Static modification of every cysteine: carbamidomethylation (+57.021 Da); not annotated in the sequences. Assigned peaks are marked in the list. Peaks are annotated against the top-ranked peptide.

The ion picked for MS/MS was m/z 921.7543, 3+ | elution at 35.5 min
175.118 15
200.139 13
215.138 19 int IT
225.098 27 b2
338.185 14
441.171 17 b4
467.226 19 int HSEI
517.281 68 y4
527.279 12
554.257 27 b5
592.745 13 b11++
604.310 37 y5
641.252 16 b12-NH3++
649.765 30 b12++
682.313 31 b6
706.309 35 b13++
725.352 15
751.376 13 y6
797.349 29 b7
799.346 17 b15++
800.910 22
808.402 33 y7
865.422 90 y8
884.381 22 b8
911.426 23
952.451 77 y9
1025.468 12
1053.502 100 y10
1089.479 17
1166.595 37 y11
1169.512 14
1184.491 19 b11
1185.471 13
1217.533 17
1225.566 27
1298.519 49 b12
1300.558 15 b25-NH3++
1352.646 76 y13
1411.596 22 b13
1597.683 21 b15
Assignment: SHSEIQDSN(+0.98)GQNIGEITSGGFSPCLK (confidence 0.90); or SHSEIQDSNGQ(+0.98)NIGEITSGGFSPCLK (confidence 0.05)
The fragments leave the site open.
PTMs: deamidation on N9
Elemental formula: C114H179N33O45S
Calculated monoisotopic mass: 2762.2454 Da
Mass error: -1.5 ppm
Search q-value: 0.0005
Neutral mass: 2762.241 Da
Stretches of unproven order: S1-H2, S3-E4, N9-Q11, G14-E15, P23-K26

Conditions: Species sampled: Nicotiana benthamiana. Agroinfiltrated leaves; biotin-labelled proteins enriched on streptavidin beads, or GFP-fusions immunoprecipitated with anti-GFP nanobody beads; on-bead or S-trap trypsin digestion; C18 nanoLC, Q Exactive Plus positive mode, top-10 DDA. Sample details: material: leaf; treatment: biotin labelling; time: 2 h; extract: streptavidin enrichment of biotinylated proteins. Protease for the digest: trypsin. Acquired with HCD fragmentation.